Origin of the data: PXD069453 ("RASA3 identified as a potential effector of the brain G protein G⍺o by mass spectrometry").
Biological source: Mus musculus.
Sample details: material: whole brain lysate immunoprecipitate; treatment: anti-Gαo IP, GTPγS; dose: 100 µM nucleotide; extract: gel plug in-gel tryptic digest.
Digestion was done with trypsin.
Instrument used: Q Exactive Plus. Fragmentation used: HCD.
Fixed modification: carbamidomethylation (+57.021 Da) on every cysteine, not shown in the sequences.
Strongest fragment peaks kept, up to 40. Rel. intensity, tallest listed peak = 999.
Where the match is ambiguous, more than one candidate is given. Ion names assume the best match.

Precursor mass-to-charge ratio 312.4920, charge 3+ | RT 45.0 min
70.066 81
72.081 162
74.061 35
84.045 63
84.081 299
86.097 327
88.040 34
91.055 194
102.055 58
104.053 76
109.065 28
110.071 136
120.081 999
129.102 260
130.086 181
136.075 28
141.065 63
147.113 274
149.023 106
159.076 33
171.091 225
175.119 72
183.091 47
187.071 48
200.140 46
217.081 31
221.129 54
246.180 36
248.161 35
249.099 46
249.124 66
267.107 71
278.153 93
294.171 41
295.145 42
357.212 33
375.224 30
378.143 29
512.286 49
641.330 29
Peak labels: y1 +K at 147.113, y1++ at 74.061, y2 +V at 246.180, y3 +E at 375.224, y4 +H at 512.286, y5 +E at 641.330, b2 +FF at 295.145, y1-H2O at 129.102, y1-NH3 at 130.086, y3-H2O at 357.212, int(EH-H2O) at 249.099, int(EH) at 267.107, immonium V at 72.081, immonium E-H2O at 84.045, immonium K-NH3 at 84.081, immonium E at 102.055, immonium H at 110.071, immonium F at 120.081
Match: FFEHEVK - 0.99
Mods: none
Molecular formula: C45H62N10O12
Theoretical neutral mass: 934.4549 Da
Share of listed intensity explained: 61%
Cleavages seen: 5 of 6
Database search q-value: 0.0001
Order taken from the database: none